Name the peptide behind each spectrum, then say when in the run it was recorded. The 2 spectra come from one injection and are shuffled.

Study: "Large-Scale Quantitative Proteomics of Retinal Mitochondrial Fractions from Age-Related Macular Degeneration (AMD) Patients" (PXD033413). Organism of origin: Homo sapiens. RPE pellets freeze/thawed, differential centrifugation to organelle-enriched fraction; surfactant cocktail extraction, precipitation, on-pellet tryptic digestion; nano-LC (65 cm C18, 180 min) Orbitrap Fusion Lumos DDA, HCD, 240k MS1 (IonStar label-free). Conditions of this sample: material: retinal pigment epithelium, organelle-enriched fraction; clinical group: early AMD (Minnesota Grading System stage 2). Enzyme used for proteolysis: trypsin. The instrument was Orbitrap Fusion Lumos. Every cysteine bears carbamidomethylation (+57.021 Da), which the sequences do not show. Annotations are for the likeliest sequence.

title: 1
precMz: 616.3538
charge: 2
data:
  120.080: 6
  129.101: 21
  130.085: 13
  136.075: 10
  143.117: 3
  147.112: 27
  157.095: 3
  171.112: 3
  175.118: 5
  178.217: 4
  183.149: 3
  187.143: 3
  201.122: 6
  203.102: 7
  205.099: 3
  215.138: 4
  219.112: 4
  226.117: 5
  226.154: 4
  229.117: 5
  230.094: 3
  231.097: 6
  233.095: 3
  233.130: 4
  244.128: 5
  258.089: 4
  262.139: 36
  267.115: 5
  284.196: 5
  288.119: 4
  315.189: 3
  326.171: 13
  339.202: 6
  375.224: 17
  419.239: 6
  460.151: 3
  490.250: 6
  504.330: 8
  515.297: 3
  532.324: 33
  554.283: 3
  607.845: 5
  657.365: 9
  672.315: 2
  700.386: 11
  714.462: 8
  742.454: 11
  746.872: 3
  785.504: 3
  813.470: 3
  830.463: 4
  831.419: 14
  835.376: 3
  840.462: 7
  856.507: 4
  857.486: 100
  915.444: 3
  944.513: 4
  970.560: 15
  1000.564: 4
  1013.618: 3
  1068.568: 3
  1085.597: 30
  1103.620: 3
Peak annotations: 147.112 [y1], 262.139 [y2], 375.224 [y3], 490.250 [y4], 700.386 [y6], 813.470 [y7], 419.239 [b3], 532.324 [b4], 315.189 [b5^2], 742.454 [b6], 857.486 [b7], 1085.597 [b9], 129.101 [y1-18], 130.085 [y1-17], 244.128 [y2-18], 515.297 [b4-17], 840.462 [b7-17], 1068.568 [b9-17], 504.330 [a4], 714.462 [a6], 607.845 [parent-17^2], 201.122 [int LN[Deamidated]-28], 229.117 [int LN[Deamidated]], 326.171 [int PLN[Deamidated]], 554.283 [int PLN[Deamidated]ID], 136.075 [imm. Y]
What it could be:
1. RYVLPLN[Deamidated]IDK (99%)
tR = 68.8 min

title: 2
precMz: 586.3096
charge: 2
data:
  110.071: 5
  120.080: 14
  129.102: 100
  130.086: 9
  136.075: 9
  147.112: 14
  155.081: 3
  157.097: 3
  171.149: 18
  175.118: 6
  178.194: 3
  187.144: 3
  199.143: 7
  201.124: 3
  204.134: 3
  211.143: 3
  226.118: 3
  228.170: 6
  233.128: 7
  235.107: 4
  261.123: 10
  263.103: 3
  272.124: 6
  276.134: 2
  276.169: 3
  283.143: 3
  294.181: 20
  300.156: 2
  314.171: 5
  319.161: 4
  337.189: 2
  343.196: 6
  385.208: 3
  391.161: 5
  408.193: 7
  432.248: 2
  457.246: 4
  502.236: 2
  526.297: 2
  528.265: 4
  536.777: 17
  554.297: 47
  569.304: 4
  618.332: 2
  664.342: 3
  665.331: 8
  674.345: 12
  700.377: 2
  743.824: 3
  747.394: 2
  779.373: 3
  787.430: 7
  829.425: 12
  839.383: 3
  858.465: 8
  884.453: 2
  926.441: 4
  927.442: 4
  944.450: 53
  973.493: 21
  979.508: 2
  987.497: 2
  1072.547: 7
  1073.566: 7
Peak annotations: 147.112 [y1], 294.181 [y2], 457.246 [y3], 554.297 [y4], 829.425 [y6], 944.450 [y7], 1072.547 [y8], 536.777 [y8^2], 228.170 [b2], 343.196 [b3], 129.102 [y1-18], 130.086 [y1-17], 276.169 [y2-18], 665.331 [y5-17], 926.441 [y7-18], 528.265 [y8-17^2], 211.143 [b2-17], 226.118 [int QP], 233.128 [int PY-28], 235.107 [int DF-28], 261.123 [int PY], 263.103 [int DF], 276.134 [int FQ], 391.161 [int DFQ], 408.193 [int PYF], 120.080 [imm. F], 136.075 [imm. Y], 927.442 [y7-18 iso1]
What it could be:
1. VKDFQPYFK (99%)
tR = 53.4 min